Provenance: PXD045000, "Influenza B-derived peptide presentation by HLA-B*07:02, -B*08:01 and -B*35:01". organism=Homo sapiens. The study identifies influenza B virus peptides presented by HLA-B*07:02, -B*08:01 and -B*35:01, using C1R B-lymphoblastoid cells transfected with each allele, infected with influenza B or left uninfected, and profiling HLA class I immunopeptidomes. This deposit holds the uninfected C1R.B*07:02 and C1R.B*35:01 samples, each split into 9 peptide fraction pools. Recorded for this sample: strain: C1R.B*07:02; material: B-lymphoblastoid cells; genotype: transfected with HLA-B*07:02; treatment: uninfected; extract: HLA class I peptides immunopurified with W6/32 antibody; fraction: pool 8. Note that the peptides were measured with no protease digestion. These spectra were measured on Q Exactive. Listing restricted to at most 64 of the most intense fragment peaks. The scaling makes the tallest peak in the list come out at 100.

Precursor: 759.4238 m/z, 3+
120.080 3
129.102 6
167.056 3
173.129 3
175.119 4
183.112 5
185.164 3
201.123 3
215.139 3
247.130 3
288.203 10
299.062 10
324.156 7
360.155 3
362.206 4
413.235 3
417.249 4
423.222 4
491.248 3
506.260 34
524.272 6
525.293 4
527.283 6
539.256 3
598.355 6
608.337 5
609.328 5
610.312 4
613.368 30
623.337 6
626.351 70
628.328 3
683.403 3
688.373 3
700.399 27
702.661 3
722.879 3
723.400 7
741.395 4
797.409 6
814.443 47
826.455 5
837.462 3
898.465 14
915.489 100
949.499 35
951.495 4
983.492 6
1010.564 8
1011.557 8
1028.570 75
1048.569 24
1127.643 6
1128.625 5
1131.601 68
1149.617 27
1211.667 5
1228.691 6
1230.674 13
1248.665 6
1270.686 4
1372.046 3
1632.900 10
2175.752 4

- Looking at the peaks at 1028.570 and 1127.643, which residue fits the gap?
  The gap is 99.073, which matches valine (V), residue mass 99.068.

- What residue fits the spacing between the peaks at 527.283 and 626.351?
  Observed 99.068, residue mass 99.068, matched to valine (V).

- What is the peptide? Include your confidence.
  TPITNVPPEVTVLTNSPVELR
Conf.: 0.98

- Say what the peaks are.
  175.119,y1
288.203,y2
417.249,y3
613.368,y5
700.399,y6
814.443,y7
915.489,y8
1028.570,y9
1127.643,y10
1228.691,y11
413.235,b4
527.283,b5
626.351,b6
723.400,b7
949.499,b9
1048.569,b10
1149.617,b11
797.409,y7-NH3
898.465,y8-NH3
1010.564,y9-H2O
1011.557,y9-NH3
1211.667,y11-NH3
1632.900,y15-H2O
608.337,b6-H2O
609.328,b6-NH3
1131.601,b11-H2O
1230.674,b12-H2O
598.355,a6
173.129,internal-VT-CO
183.112,internal-VT-H2O
201.123,internal-VT
215.139,internal-IT
324.156,internal-PPE
423.222,internal-VPPE
524.272,internal-PPEVT
623.337,internal-PPEVTV

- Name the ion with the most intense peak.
  m/z 915.489 represents y8, namely the last 8 residues (TNSPVELR), charge 1+.

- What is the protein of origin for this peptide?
  HLA class II histocompatibility antigen, DR alpha chain (HLA-DRA, P01903), residues 105 to 125.

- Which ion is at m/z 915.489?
  The ion y8 accounts for m/z 915.489: the last 8 residues (TNSPVELR), charge 1+.